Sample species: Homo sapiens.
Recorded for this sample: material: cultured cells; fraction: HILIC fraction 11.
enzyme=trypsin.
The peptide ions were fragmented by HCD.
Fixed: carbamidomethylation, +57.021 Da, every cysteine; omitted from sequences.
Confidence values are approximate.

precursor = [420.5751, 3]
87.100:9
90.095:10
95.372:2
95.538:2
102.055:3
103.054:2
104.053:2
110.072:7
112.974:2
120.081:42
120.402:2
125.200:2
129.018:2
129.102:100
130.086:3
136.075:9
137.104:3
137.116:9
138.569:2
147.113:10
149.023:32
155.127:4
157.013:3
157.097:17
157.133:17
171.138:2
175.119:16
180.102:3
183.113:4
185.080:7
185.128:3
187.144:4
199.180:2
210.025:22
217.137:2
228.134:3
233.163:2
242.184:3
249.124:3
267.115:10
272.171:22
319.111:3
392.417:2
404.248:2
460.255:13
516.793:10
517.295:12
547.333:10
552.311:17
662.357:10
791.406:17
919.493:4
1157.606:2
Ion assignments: 175.12 [y(1) +R], 272.17 [y(2) +P], 547.33 [y(4) +KF], 662.36 [y(5) +D], 791.41 [y(6) +E], 919.49 [y(7) +K], 460.26 [y(7)++], 516.79 [y(8)++ +L], 552.31 [y(9)++ +A], 157.10 [b(1) +(carb)-L], 228.13 [b(2) +A], 129.10 [a(1)], 157.13 [internal AL-CO], 185.13 [internal AL], 242.18 [internal LK], 102.06 [imm. E], 120.08 [imm. F], 517.30 [y(8)++ isotope]
Peptide: (carb)-LALKEDKFPR (0.99)
Mods: carbamylation on the N-terminus | Calculated mass: 1258.7034 Da | Precursor error: +0.1 ppm | Cleavages seen: 8 of 9 | Stretches of unproven order: K7-F8